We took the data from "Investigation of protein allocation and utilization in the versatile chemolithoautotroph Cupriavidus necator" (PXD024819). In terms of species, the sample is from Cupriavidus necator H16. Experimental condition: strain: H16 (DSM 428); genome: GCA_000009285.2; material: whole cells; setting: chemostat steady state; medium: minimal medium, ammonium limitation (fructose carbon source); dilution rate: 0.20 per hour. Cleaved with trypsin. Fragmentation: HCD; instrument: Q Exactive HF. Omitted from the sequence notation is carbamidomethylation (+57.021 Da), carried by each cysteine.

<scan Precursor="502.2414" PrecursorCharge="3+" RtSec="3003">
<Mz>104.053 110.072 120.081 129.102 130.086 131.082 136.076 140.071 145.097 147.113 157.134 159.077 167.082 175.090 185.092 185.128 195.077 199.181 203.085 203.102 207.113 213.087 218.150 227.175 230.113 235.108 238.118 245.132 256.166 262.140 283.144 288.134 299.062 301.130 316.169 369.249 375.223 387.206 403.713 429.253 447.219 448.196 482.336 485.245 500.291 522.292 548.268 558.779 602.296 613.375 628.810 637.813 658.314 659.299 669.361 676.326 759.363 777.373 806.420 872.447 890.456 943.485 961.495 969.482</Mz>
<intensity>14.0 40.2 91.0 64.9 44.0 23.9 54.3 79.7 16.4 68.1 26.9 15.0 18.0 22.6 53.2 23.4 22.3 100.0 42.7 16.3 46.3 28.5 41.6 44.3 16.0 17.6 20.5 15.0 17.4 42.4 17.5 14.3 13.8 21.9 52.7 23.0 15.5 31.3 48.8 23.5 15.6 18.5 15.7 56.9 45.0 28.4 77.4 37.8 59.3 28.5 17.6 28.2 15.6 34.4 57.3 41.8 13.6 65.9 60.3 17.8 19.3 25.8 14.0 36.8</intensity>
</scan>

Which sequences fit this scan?
ETASFYHFFLDK [0.99]

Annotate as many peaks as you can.
110.07 H immonium, 120.08 F immonium, 129.10 y1-H2O, 130.09 y1-NH3, 136.08 Y immonium, 147.11 y1, 203.10 a2, 213.09 b2-H2O, 262.14 y2, 375.22 y3, 403.71 y6(2+), 448.20 int FYH, 485.25 y7(2+), 522.29 y4, 558.78 y8(2+), 602.30 y9(2+), 628.81 y10-H2O(2+), 637.81 y10(2+), 669.36 y5, 806.42 y6, 969.48 y7

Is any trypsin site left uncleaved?
No missed sites.

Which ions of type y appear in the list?
y1, y2, y3, y4, y5, y6, y7, y8, y9 and y10.

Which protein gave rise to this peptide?
NAD-reducing hydrogenase HoxS subunit alpha (hoxF, P22317), residues 54 to 65.

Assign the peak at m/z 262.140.
The ion y2 accounts for m/z 262.140: the last 2 residues (DK), charge 1+.